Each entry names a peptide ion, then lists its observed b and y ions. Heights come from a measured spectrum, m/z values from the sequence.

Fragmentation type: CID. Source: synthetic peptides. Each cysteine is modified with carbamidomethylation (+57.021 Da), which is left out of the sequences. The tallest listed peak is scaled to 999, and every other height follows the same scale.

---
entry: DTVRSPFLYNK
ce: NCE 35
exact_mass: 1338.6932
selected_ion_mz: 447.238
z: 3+
peaks:
  131.081: 2  # y2^2
  147.113: 22  # y1
  212.613: 3  # y3^2
  217.082: 105  # b2
  236.629: 9  # b4^2
  261.156: 26  # y2
  269.155: 70  # y4^2
  280.145: 7  # b5^2
  316.150: 13  # b3
  328.672: 34  # b6^2
  391.216: 85  # y6^2
  402.206: 167  # b7^2
  424.219: 272  # y3
  434.732: 32  # y7^2
  458.748: 125  # b8^2
  472.251: 16  # b4
  512.782: 160  # y8^2
  537.303: 312  # y4
  540.280: 16  # b9^2
  559.283: 36  # b5
  562.317: 999  # y9^2
  597.301: 22  # b10^2
  612.840: 29  # y10^2
  656.336: 2  # b6
  684.372: 44  # y5
  781.424: 10  # y6
  803.405: 39  # b7
  868.456: 3  # y7
  916.489: 1  # b8
  1079.552: 1  # b9

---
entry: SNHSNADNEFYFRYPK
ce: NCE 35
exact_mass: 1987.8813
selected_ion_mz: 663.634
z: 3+
peaks:
  202.082: 14  # b2
  204.118: 3  # y3^2
  213.590: 2  # b4^2
  244.166: 43  # y2
  282.169: 20  # y4^2
  306.130: 2  # b6^2
  339.141: 45  # b3
  355.703: 18  # y5^2
  363.644: 13  # b7^2
  407.229: 33  # y3
  420.665: 16  # b8^2
  426.173: 28  # b4
  437.235: 65  # y6^2
  485.186: 44  # b9^2
  510.769: 242  # y7^2
  540.216: 37  # b5
  563.330: 82  # y4
  575.290: 46  # y8^2
  611.253: 49  # b6
  632.311: 487  # y9^2
  640.252: 119  # b11^2
  710.398: 203  # y5
  713.787: 10  # b12^2
  725.344: 108  # y11^2
  726.280: 121  # b7
  782.365: 179  # y12^2
  791.837: 70  # b13^2
  825.881: 999  # y13^2
  840.323: 42  # b8
  873.369: 328  # b14^2
  873.462: 328  # y6
  894.410: 527  # y14^2
  951.432: 22  # y15^2
  969.366: 88  # b9
  1020.530: 80  # y7
  1116.434: 34  # b10
  1149.573: 13  # y8
  1263.616: 5  # y9
  1279.497: 2  # b11
  1378.643: 1  # y10
  1582.667: 1  # b13

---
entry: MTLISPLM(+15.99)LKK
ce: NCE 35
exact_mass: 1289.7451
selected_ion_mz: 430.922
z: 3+
peaks:
  138.108: 1  # y2^2
  147.113: 13  # y1
  233.095: 202  # b2
  268.167: 7  # y4^2
  275.208: 3  # y2
  346.180: 22  # b3
  373.236: 170  # y6^2
  388.292: 37  # y3
  416.752: 157  # y7^2
  459.264: 106  # b4
  473.294: 236  # y8^2
  529.836: 999  # y9^2
  535.327: 27  # y4
  546.296: 25  # b5
  572.827: 11  # b10^2
  580.360: 784  # y10^2
  643.348: 3  # b6
  648.411: 3  # y5
  745.464: 24  # y6
  756.432: 1  # b7
  832.496: 53  # y7
  903.468: 1  # b8
  945.580: 9  # y8
  1016.552: 1  # b9

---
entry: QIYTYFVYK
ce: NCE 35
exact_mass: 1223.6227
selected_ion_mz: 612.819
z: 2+
peaks:
  242.150: 144  # b2
  278.660: 2  # y4^2
  310.176: 282  # y2
  360.192: 63  # y5^2
  405.213: 43  # b3
  409.245: 243  # y3
  410.716: 26  # y6^2
  492.247: 775  # y7^2
  506.261: 25  # b4
  548.789: 29  # y8^2
  556.313: 931  # y4
  669.324: 18  # b5
  719.376: 999  # y5
  816.393: 4  # b6
  820.424: 634  # y6
  915.461: 14  # b7
  983.487: 735  # y7
  1078.524: 25  # b8
  1096.571: 10  # y8